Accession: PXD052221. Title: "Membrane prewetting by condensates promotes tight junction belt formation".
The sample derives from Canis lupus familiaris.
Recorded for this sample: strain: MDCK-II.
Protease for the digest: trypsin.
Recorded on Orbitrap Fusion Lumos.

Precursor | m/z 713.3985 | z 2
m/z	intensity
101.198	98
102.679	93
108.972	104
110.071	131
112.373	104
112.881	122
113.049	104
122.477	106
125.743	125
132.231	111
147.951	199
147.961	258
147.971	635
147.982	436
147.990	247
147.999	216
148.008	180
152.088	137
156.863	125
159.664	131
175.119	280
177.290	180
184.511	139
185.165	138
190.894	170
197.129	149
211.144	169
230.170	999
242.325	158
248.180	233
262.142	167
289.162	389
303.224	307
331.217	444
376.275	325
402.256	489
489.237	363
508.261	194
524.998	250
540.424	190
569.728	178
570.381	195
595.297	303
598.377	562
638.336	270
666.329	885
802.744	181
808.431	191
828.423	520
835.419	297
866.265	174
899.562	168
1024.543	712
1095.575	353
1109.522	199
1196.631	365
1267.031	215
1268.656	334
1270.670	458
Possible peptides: {"[TMT6plex]-TAPVPLEAENR": "confident"}
Modified residues: a TMT 6/10/11-plex tag on the N-terminus | Formula: C59[13C]4H105N16[15N]O20 | Calculated monoisotopic mass: 1424.7826 Da | Backbone bonds with an ion: 6 of 10 | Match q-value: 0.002 | Source protein: Synaptotagmin-like protein 2 (SYTL2, A0A8C0MM93) | Position in protein: 2040-2050 | Measured neutral mass: 1424.782 Da | Residues the ladder does not order: P3-V4, P5-E7, A8-E9
Annotated peaks: 175.119 = y1; 230.170 = cleaved tag; 289.162 = y2; 303.224 = a1; 331.217 = b1; 402.256 = b2; 489.237 = y4; 570.381 = a4; 598.377 = b4; 828.423 = y7; 1024.543 = y9; 1095.575 = y10